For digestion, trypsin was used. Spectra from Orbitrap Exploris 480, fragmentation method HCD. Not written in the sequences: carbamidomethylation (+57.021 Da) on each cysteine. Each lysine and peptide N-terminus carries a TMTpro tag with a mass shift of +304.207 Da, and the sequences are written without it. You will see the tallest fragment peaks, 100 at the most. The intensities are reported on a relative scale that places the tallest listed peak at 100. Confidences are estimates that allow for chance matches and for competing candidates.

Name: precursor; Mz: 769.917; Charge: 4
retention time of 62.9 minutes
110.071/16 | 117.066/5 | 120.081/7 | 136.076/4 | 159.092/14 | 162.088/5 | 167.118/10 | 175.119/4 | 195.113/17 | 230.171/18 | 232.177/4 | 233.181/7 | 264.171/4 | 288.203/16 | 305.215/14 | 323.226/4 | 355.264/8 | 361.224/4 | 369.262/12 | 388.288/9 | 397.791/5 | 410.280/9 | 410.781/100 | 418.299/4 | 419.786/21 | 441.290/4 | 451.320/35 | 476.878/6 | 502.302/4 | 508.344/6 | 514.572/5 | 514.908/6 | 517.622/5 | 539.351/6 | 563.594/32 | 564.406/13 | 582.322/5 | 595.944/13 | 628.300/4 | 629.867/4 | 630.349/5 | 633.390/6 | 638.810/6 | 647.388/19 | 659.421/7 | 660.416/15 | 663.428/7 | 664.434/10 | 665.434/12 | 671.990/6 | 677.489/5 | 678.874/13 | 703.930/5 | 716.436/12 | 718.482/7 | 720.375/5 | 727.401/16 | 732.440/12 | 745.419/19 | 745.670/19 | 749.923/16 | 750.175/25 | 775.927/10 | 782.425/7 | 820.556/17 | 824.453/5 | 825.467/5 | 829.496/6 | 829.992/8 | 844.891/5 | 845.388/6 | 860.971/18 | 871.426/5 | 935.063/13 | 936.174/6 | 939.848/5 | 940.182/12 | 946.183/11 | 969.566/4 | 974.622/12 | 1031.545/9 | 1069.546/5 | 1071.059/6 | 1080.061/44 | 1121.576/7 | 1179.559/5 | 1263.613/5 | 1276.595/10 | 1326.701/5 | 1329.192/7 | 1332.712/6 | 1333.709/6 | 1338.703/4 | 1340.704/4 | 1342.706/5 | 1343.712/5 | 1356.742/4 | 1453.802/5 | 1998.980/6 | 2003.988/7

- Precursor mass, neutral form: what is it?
  3075.639 Da = 4 × (m/z − 1.00728).

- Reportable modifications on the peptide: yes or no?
  Modified: yes (phosphorylation on T2).

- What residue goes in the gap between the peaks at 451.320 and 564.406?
  The peaks are 113.086 apart, matching leucine or isoleucine (L/I) with residue mass 113.084.

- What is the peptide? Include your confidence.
  1. KT[+79.9663]PPEDCEGPFRPAEILK (99%)

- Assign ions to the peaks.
  120.081: imm(F), 305.215: cleaved tag, 369.262: b1^2+, 410.781: b2-H3PO4^2+, 451.320: y1, 564.406: y2, 629.867: b6-H3PO4^2+, 677.489: y3, 716.436: y10^2+, 720.375: y16^3+, 745.419: prec-H3PO4^4+, 745.670: prec-H3PO4^4+ M+1, 820.556: b2-H3PO4, 860.971: y12^2+, 974.622: y6, 1071.059: y16-H2O^2+, 1080.061: y16^2+, 1121.576: y17-H3PO4^2+, 1338.703: b6-H2O

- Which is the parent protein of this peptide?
  Nuclear pore complex protein Nup153 (NUP153, P49790), residues 587 to 604.

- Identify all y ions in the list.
  y1, y2, y3, y6, y10, y12 and y16.

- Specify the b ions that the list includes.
  b1.

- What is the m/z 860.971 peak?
  The m/z 860.971 peak is y12^2+, meaning the last 12 residues (CEGPFRPAEILK), charge 2+.